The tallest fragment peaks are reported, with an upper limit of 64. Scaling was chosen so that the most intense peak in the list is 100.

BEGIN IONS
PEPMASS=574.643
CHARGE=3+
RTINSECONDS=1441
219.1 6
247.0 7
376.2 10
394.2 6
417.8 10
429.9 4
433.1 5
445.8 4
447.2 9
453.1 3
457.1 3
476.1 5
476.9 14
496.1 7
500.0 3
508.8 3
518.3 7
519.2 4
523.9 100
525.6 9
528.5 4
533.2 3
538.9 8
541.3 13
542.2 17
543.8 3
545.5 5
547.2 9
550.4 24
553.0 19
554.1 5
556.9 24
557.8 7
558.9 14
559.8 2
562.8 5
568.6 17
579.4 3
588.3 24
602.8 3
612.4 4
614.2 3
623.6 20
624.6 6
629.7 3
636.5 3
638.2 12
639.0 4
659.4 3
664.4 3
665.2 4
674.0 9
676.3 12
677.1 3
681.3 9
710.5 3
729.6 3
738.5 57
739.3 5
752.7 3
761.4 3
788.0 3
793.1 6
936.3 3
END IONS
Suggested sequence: M[Oxidation]VNDAEPDTK[TMT6plex]K[TMT6plex]
Reliability: near certain, 99%
Calculated monoisotopic mass: 1720.9071 Da
Explained intensity: 51%
Backbone bonds with an ion: 8 of 10
Fragment assignments:
376.2  y1
417.8  y3++
523.9  y5++
588.3  y6++
623.6  y7++
681.3  y8++
738.5  y9++
788.0  y10++
525.6  y10+++
247.0  b2
476.1  b4
547.2  b5
676.3  b6
674.0  b10++
219.1  a2
568.6  parent-H2O+++
677.1  b6 13C

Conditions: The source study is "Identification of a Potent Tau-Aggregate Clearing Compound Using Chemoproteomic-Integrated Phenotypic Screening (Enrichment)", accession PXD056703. Sample from Homo sapiens. Conditions of this sample: strain: SH-SY5Y; material: cell lysate; extract: streptavidin enrichment of probe-labelled proteins. Enzyme used for proteolysis: trypsin. Instrument: Orbitrap Fusion Lumos; fragmentation: CID. MS2 resolution: low (0.5 m/z tolerance).